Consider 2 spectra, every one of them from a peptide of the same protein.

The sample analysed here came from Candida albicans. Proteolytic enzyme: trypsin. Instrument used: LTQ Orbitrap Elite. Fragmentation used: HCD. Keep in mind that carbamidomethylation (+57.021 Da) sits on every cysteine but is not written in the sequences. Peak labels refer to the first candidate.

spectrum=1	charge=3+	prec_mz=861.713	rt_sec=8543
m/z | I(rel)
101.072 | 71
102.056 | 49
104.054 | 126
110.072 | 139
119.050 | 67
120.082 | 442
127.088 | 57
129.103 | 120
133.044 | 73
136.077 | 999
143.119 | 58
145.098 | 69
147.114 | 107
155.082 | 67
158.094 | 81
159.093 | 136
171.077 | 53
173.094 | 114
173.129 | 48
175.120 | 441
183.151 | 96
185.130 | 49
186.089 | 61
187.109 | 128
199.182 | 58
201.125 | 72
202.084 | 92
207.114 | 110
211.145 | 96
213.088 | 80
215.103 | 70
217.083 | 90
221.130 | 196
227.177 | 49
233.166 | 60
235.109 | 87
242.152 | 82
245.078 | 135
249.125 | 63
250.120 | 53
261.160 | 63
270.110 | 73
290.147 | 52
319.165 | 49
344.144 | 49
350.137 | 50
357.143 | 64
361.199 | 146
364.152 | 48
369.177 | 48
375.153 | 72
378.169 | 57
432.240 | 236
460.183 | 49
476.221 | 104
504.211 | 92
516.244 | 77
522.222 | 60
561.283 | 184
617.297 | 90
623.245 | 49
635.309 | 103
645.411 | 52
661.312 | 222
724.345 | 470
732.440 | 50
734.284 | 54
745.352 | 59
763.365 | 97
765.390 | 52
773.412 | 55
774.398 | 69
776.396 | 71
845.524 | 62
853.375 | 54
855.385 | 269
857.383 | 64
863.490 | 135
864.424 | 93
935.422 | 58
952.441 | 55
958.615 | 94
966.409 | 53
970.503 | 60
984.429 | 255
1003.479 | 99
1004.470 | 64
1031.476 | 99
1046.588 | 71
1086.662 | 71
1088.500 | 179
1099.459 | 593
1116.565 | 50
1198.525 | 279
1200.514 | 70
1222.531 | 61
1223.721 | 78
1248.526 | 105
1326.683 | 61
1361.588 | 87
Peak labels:
* 175.120 = y1
* 361.199 = y2
* 432.240 = y3
* 561.283 = y4
* 724.345 = y5
* 855.385 = y6
* 984.429 = y7
* 1099.459 = y8
* 1198.525 = y9
* 1361.588 = y10
* 173.094 = b2
* 375.153 = b4
* 522.222 = b5
* 635.309 = b6
* 763.365 = b7
* 1222.531 = b12
* 158.094 = y1-NH3
* 966.409 = y7-H2O
* 155.082 = b2-H2O
* 270.110 = b3-H2O
* 357.143 = b4-H2O
* 504.211 = b5-H2O
* 617.297 = b6-H2O
* 745.352 = b7-H2O
* 145.098 = a2
* 186.089 = int(QG)
* 187.109 = int(VD-CO)
* 202.084 = int(SN)
* 207.114 = int(SF-CO)
* 215.103 = int(VD)
* 217.083 = int(TD)
* 233.166 = int(FL-CO)
* 235.109 = int(SF)
* 242.152 = int(LQ)
* 245.078 = int(DE)
* 261.160 = int(FL)
* 350.137 = int(DSF)
* 364.152 = int(YEA)
* 378.169 = int(YVD)
* 101.072 = immonium Q
* 102.056 = immonium E
* 104.054 = immonium M
* 120.082 = immonium F
* 136.077 = immonium Y
* 159.093 = immonium W
Candidate: ATDSFLQGSNSNYVDEMYEAWR (99%)

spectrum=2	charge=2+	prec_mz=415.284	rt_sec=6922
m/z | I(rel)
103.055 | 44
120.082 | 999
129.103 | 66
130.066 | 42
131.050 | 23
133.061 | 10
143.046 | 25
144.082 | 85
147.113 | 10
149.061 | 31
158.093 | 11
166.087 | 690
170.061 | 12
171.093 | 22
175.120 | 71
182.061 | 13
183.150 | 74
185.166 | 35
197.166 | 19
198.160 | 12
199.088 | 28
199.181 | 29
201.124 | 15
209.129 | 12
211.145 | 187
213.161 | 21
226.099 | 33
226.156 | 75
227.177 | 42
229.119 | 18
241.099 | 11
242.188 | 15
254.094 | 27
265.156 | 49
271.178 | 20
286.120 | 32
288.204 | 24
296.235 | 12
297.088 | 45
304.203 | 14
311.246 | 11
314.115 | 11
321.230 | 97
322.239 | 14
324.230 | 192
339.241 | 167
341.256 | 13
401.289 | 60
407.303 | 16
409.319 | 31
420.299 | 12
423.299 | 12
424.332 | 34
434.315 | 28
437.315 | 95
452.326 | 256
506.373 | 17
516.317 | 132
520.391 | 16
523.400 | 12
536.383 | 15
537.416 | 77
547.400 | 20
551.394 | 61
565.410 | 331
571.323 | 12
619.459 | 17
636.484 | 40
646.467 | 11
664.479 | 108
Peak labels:
* 166.087 = y1
* 265.156 = y2
* 226.156 = b2
* 339.241 = b3
* 452.326 = b4
* 565.410 = b5
* 664.479 = b6
* 209.129 = b2-NH3
* 321.230 = b3-H2O
* 434.315 = b4-H2O
* 547.400 = b5-H2O
* 646.467 = b6-H2O
* 324.230 = b6-NH3(2+)
* 198.160 = a2
* 311.246 = a3
* 424.332 = a4
* 537.416 = a5
* 636.484 = a6
* 183.150 = int(PL-CO)
* 185.166 = int(LV-CO)
* 199.181 = int(LI-CO)
* 211.145 = int(PL)
* 213.161 = int(LV)
* 227.177 = int(LI)
* 437.315 = int(PLIL)
* 536.383 = int(PLILV)
* 120.082 = immonium F
Candidate: KPLILVF (95%)

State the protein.
2-oxoglutarate dehydrogenase, mitochondrial (KGD1, A0A1D8PJ26).

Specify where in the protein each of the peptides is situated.
ATDSFLQGSNSNYVDEMYEAWR (33-54), KPLILVF (830-836).

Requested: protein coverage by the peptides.
They cover 3% of the protein, 29 of its 996 residues.